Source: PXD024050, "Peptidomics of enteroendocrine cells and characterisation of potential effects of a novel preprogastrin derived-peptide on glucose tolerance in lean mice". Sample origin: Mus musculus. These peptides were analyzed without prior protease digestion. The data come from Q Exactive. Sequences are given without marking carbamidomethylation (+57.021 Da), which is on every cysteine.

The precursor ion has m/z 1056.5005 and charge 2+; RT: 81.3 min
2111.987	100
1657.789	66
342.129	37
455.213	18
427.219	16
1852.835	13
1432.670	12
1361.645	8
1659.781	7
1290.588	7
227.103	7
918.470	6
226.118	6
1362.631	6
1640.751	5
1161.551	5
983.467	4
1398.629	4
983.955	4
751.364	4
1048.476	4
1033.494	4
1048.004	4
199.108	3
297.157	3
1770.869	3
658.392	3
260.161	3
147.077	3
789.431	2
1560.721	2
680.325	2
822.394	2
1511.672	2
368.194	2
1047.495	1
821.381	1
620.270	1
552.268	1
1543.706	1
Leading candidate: PEDLPQAAEQDEMRLELQ 0.99
Mods: none
Precursor error: +1.1 ppm
Bond coverage: 14 of 17
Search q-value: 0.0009
Neutral mass: 2110.986 Da
Residues whose order the peaks leave open: P1-E2, R14-E16
Peak labels:
147.077  y1
260.161  y2
658.392  y5
789.431  y6
918.470  y7
1033.494  y8
1161.551  y9
1290.588  y10
1361.645  y11
1432.670  y12
1560.721  y13
1657.789  y14
1770.869  y15
227.103  b2
342.129  b3
455.213  b4
552.268  b5
680.325  b6
751.364  b7
822.394  b8
1852.835  b16
983.467  b17^2
1543.706  y13-NH3
1640.751  y14-NH3
199.108  a2
427.219  a4
1047.495  precursor-H2O^2
1048.004  precursor-NH3^2
2111.987  precursor
226.118  PQ internal
297.157  PQA internal
368.194  PQAA internal